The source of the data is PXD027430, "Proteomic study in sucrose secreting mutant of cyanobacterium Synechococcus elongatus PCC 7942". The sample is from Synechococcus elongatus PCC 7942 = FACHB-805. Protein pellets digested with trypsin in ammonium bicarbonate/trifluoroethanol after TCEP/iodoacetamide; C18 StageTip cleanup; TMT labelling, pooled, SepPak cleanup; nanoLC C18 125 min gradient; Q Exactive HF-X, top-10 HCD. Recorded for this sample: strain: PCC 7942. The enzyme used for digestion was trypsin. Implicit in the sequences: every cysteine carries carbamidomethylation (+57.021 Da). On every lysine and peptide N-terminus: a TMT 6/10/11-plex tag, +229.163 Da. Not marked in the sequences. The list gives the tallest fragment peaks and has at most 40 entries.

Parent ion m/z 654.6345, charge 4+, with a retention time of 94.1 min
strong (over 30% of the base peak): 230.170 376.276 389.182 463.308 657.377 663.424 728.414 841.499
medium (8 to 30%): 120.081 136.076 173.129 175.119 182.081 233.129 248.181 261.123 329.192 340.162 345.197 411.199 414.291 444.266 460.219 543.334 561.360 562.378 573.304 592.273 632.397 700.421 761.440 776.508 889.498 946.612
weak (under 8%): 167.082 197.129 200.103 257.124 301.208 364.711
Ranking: {"DVVNAIPYQAIQQGLLTVSK": "very high"}
Elemental formula: C113[13C]8H201N27[15N]2O34
Matched intensity: 75%
Bond coverage: 12 of 19
From protein: Aconitate hydratase B (Synpcc7942_0903, Q31PT6)
Position in protein: 538-557
Order taken from the database: P7-Q13, G14-L15
Peak annotations: 136.076 = Imm-Y | 200.103 = internal QA | 230.170 = tag ion | 233.129 = internal PY-CO | 257.124 = internal QQ | 261.123 = internal PY | 345.197 = b1+ | 376.276 = y1+ | 389.182 = internal PYQ | 444.266 = b2+ | 460.219 = internal PYQA | 463.308 = y2+ | 543.334 = b3+ | 562.378 = y3+ | 573.304 = internal PYQAI | 657.377 = b4+ | 663.424 = y4+ | 700.421 = a5+ | 728.414 = b5+ | 776.508 = y5+ | 841.499 = b6+ | 946.612 = y7+